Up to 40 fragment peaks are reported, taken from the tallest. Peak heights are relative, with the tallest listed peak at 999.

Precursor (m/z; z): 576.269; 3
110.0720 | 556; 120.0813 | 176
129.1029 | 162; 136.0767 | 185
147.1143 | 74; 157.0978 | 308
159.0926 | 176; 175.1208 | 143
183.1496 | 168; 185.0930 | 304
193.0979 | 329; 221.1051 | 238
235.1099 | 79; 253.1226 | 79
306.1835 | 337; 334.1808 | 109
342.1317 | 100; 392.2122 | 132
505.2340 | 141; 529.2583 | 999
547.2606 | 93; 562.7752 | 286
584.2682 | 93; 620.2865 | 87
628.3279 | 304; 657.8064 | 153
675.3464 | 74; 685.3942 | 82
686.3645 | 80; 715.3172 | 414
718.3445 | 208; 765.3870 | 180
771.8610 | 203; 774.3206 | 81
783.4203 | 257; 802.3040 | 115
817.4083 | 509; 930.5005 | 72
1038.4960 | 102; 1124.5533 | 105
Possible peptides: {"SPIDFEDSAHVPC(+57.02)PR": 0.99}
Modified residues: carbamidomethylation on C13
Elemental formula: C74H111N21O25S
Calculated mass: 1725.7781 Da
Intensity explained: 50%
Bond coverage: 10 of 14
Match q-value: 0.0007
Protein's organism: Homo sapiens
Precursor neutral mass: 1725.785 Da
Residues the ladder does not order: D7-A9, P12-P14
Labelled peaks: 529.2583 is y(4) | 110.0720 is imm(H) | 715.3172 is y(12)++ | 157.0978 is a(2) | 628.3279 is y(5) | 185.0930 is b(2) | 771.8610 is y(13)++ | 765.3870 is y(6) | 120.0813 is imm(F) | 657.8064 is y(11)++ | 175.1208 is y(1) | 505.2340 is int. IDFE | 1038.4960 is y(9) | 547.2606 is y(14)+++ | 584.2682 is y(10)++

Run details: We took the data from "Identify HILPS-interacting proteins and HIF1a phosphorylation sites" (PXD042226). Sample: Homo sapiens. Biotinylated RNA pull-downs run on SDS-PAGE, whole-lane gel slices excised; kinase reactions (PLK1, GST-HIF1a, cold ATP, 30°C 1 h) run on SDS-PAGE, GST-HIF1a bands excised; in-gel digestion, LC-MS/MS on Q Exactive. Proteolysis: trypsin. Fragmentation was carried out by HCD, with Q Exactive as the instrument.